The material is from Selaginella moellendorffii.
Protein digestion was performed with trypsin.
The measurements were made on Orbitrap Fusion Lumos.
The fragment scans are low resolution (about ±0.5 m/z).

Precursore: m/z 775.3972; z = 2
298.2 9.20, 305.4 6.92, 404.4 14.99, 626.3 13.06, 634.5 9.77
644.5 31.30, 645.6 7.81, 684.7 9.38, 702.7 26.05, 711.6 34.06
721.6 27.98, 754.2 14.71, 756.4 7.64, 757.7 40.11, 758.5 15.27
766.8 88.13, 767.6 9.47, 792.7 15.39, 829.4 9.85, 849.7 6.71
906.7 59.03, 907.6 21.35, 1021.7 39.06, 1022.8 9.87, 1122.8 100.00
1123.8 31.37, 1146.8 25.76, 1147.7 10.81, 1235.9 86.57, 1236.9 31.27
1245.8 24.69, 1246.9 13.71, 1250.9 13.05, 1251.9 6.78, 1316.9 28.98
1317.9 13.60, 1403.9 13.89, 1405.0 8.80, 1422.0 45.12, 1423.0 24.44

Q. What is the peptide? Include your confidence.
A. {"KWLTDNASTEVASK": "99%"}

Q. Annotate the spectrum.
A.
- 1122.8: y11
- 766.8: prec-H2O(2+)
- 1235.9: y12
- 906.7: y9
- 1422.0: y13
- 1021.7: y10
- 711.6: y13(2+)
- 1123.8: y11+i
- 644.5: b5
- 1236.9: y12+i
- 1316.9: b12
- 721.6: y7
- 702.7: b13(2+) or y13-H2O(2+)
- 1146.8: b10
- 1245.8: b11
- 1423.0: y13+i
- 907.6: y9+i
- 792.7: y8
- 404.4: y4
- 1403.9: b13
- 1246.9: b11+i
- 1317.9: b12+i
- 1147.7: b10+i
- 1022.8: y10+i
- 634.5: y6
- 298.2: b2-NH3
- 1405.0: b13+i
- 645.6: b5+i
- 305.4: y3

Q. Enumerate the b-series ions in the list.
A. b5, b10, b11, b12 and b13.